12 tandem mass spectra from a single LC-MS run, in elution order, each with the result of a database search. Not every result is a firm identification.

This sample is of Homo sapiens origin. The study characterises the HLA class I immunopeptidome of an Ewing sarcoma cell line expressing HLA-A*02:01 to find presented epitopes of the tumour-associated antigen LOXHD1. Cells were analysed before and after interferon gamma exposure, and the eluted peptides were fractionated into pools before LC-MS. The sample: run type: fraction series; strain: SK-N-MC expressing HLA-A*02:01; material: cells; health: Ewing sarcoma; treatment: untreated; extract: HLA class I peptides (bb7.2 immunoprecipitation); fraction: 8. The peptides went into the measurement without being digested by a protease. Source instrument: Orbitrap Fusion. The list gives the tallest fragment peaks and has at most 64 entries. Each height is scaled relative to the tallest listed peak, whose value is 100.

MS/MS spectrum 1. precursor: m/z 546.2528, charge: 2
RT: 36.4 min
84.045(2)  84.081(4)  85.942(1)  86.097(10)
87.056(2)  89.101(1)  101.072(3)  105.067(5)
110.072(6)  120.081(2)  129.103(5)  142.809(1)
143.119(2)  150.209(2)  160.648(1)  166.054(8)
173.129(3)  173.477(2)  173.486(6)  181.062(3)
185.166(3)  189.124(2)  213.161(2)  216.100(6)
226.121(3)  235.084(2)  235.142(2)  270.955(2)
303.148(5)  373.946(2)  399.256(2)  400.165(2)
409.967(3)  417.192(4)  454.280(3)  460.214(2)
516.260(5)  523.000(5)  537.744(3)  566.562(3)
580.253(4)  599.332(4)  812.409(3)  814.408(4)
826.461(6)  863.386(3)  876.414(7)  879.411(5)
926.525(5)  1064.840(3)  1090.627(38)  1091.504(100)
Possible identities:
  SQM(+15.99)NVVNHF - 0.70
Observed mass: 1090.491 Da
Annotated peaks: {"immonium Q-17": 84.045, "immonium N": 87.056, "immonium Q": 101.072, "immonium H": 110.072, "immonium F": 120.081, "b2": 216.100, "y2": 303.148, "y3-17": 400.165, "y3": 417.192, "y4": 516.260, "prec-17^2+": 537.744, "y7-64": 812.409, "y7": 876.414, "prec": 1091.504}

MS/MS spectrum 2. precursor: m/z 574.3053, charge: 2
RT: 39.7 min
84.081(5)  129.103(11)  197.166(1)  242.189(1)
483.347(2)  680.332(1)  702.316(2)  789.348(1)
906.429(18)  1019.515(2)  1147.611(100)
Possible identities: unidentified
Observed mass: 1146.596 Da

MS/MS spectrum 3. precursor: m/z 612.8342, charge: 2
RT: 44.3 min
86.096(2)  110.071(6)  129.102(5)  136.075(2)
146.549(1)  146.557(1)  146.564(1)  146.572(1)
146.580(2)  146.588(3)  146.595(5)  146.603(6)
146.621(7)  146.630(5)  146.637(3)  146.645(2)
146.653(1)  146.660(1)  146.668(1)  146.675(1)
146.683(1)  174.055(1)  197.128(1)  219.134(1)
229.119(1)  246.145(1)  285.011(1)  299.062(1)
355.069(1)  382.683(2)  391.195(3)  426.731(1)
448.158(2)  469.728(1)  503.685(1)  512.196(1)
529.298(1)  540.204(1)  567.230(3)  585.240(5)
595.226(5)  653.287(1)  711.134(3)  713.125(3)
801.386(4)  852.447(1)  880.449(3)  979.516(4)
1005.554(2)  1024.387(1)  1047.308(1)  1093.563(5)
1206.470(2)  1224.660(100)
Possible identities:
  KLASEHDVVNL - 0.85
Formula: C53H89N15O18
Explained intensity: 57%
Source protein: Kynurenine--oxoglutarate transaminase 1 (KYAT1, Q16773)
Protein's organism: Homo sapiens
Observed mass: 1223.654 Da
Annotated peaks: {"immonium L/I": 86.096, "immonium H": 110.071, "y2-17": 229.119, "y2": 246.145, "b7-17^2+": 382.683, "b7^2+": 391.195, "b5": 529.298, "b8": 880.449, "b9": 979.516, "b10": 1093.563, "prec": 1224.660}

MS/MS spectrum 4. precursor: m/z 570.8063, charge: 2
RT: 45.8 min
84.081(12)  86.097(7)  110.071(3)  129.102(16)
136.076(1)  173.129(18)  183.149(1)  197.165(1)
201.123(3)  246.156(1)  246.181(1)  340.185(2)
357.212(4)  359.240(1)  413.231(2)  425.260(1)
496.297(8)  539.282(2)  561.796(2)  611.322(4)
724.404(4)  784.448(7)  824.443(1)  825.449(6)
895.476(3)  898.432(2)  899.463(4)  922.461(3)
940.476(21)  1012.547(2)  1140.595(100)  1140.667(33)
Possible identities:
  SIDTLDHIRA - 0.99
Formula: C48H81N15O17
Explained intensity: 66%
Observed mass: 1139.598 Da
Annotated peaks: {"immonium L/I": 86.097, "immonium H": 110.071, "a2": 173.129, "b2": 201.123, "y2": 246.156, "y3": 359.240, "y7^2+": 413.231, "y4": 496.297, "prec-18^2+": 561.796, "y5": 611.322, "y6": 724.404, "y7": 825.449, "y8-18": 922.461, "y8": 940.476, "prec": 1140.595}

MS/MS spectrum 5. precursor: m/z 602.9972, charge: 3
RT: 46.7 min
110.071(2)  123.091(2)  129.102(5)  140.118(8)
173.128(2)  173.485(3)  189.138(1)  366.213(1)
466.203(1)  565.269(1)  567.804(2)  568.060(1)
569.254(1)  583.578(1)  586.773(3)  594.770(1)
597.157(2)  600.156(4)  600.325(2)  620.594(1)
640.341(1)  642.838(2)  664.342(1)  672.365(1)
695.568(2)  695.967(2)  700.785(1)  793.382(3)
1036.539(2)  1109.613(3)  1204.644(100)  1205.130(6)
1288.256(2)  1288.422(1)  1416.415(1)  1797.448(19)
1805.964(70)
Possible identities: none found
Observed mass: 1805.970 Da

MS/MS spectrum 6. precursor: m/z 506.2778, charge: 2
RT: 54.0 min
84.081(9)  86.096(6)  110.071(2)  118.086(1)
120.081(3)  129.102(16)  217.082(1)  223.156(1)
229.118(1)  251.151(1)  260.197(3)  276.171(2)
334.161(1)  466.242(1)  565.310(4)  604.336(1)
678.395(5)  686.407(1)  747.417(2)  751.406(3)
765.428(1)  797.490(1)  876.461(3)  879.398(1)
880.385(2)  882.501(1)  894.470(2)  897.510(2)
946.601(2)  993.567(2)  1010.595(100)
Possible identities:
  HISQVISEV - 0.90
Formula: C44H74N12O15
Explained intensity: 17%
Source protein: Cell division control protein 6 homolog (CDC6, Q99741)
Protein's organism: Homo sapiens
Observed mass: 1010.541 Da
Annotated peaks: {"immonium L/I": 86.096, "immonium H": 110.071, "y1": 118.086, "a2": 223.156, "y2-18": 229.118, "b2": 251.151, "y3": 334.161, "b4": 466.242, "b5": 565.310, "b6": 678.395, "b7-18": 747.417, "b7": 765.428, "b8-18": 876.461, "b8": 894.470}

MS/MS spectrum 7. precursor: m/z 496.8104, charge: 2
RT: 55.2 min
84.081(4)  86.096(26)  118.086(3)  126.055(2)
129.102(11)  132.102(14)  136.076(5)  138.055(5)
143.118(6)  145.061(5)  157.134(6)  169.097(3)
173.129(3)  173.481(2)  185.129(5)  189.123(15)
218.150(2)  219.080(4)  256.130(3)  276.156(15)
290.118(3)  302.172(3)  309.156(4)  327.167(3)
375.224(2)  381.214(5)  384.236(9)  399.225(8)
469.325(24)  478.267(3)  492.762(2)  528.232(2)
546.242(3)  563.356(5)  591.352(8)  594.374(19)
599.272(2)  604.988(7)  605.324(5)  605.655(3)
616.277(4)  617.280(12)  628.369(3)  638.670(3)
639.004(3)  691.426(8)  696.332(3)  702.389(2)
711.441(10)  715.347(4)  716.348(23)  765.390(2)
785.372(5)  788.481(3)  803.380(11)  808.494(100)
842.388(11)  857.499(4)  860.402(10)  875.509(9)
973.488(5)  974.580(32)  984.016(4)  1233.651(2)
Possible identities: no peptide assigned
Observed mass: 991.606 Da
A peptide near this m/z would explain some peaks: AM(+15.99)APASAVSGL [z=2] - y1 132.102, y2 189.123, b2 219.080, y3 276.156, b3 290.118, y4 375.224, b7 616.277, b8 715.347

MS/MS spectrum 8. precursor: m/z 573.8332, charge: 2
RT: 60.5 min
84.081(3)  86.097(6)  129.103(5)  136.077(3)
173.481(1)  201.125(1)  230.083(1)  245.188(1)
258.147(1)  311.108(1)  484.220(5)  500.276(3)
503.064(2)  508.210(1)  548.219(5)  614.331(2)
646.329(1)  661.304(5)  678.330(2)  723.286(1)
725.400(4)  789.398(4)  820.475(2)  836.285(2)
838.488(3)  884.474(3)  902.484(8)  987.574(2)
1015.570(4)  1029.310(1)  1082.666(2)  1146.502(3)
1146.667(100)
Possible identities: unassigned
Observed mass: 1145.652 Da

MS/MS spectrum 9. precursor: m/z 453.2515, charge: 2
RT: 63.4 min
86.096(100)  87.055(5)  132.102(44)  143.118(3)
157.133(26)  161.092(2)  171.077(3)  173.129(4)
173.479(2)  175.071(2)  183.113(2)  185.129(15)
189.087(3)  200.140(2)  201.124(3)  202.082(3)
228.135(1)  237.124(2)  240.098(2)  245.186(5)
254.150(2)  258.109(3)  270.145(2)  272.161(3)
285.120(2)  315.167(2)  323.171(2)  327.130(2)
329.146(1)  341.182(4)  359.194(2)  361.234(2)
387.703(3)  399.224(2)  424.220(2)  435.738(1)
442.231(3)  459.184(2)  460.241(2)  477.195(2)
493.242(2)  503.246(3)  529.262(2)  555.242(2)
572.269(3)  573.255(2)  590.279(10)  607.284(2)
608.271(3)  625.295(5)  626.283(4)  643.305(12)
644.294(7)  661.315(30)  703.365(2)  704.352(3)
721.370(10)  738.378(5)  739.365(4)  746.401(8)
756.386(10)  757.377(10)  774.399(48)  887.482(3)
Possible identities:
  ALSSTSNIL - 0.95
Formula: C38H68N10O15
Explained intensity: 83%
Source protein: PHD finger protein 3 (PHF3, Q92576)
Protein's organism: Homo sapiens
Observed mass: 904.488 Da
Annotated peaks: {"immonium L/I": 86.096, "immonium N": 87.055, "y1": 132.102, "a2": 157.133, "internal ST-28": 161.092, "internal ST-18": 171.077, "internal LS-28": 173.129, "internal SS": 175.071, "internal LS-18": 183.113, "b2": 185.129, "internal ST": 189.087, "internal NI-28": 200.140, "internal LS": 201.124, "internal SN": 202.082, "internal NI": 228.135, "y2": 245.186, "b3-18": 254.150, "b3": 272.161, "internal SNI": 315.167, "b4-18": 341.182, "b4": 359.194, "b5-18": 442.231, "b5": 460.241, "b6-18": 529.262, "b7-18": 643.305, "b7-17": 644.294, "b7": 661.315, "y7-18": 703.365, "y7-17": 704.352, "y7": 721.370, "a8": 746.401, "b8-18": 756.386, "b8-17": 757.377, "b8": 774.399}

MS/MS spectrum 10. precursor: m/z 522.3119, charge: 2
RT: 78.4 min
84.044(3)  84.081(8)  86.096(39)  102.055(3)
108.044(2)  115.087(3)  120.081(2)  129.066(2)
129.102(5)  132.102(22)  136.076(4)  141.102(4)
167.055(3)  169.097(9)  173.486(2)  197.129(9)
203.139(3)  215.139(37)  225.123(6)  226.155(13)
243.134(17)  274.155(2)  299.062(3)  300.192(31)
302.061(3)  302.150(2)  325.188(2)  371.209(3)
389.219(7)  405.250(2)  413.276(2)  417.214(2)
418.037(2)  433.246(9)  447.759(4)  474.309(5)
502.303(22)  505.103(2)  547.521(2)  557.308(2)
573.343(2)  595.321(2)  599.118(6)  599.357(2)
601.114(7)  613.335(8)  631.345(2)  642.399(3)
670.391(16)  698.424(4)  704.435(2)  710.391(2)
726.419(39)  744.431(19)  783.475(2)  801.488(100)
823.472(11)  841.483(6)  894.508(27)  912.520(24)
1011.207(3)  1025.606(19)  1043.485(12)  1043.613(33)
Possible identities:
  ELPKYLPAL - 0.95
Formula: C51H82N10O13
Explained intensity: 80%
Observed mass: 1042.609 Da
Annotated peaks: {"immonium E-18": 84.044, "immonium K-17": 84.081, "immonium L/I": 86.096, "a1": 102.055, "y1": 132.102, "immonium Y": 136.076, "internal PA-28": 141.102, "internal PA": 169.097, "y2": 203.139, "a2": 215.139, "b2-18": 225.123, "internal PK": 226.155, "b2": 243.134, "y3": 300.192, "internal PKY": 389.219, "internal KYL": 405.250, "y4": 413.276, "b8-18^2+": 447.759, "internal LPKY": 502.303, "internal PKYLP": 599.357, "b5-18": 613.335, "b5": 631.345, "internal PKYLPA": 670.391, "y6": 704.435, "b6-18": 726.419, "b6": 744.431, "y7": 801.488, "b7-18": 823.472, "b7": 841.483, "b8-18": 894.508, "b8": 912.520, "prec": 1043.613}

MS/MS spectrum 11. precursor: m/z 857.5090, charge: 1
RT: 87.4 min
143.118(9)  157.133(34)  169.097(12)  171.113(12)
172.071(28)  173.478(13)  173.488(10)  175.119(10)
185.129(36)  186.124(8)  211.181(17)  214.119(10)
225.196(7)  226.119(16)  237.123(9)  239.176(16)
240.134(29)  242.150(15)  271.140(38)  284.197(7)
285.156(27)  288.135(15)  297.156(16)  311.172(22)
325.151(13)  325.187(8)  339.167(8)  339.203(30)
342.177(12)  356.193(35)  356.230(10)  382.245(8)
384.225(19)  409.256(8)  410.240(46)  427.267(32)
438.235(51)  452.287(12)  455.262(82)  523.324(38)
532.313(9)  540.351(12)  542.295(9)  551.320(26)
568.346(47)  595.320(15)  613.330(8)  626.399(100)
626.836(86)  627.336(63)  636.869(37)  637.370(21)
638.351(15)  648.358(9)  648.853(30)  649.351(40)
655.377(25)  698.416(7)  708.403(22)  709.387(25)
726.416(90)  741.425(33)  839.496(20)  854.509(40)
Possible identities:
  ALGNVISAL - 0.95
Formula: C38H68N10O12
Explained intensity: 43%
Observed mass: 856.502 Da
Annotated peaks: {"a2": 157.133, "b2": 185.129, "b3": 242.150, "internal GNV": 271.140, "internal LGN": 285.156, "b4-17": 339.167, "b4": 356.193, "internal LGNV": 384.225, "a5": 427.267, "b5-17": 438.235, "b5": 455.262, "a6": 540.351, "b6-17": 551.320, "b6": 568.346, "b7-18": 637.370, "b7-17": 638.351, "b7": 655.377, "a8": 698.416, "b8-18": 708.403, "b8-17": 709.387, "b8": 726.416, "prec-18": 839.496}

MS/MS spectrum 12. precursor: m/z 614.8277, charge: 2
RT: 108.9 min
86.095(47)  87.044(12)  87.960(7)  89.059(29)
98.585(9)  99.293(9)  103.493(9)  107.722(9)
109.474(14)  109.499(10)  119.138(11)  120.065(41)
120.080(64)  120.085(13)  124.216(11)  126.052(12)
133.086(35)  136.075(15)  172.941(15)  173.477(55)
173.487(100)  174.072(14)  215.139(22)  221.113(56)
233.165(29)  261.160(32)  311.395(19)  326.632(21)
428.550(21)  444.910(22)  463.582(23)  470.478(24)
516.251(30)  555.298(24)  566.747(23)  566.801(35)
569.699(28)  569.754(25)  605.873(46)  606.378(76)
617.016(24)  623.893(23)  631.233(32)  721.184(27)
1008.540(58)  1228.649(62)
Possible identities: unassigned
Observed mass: 1227.641 Da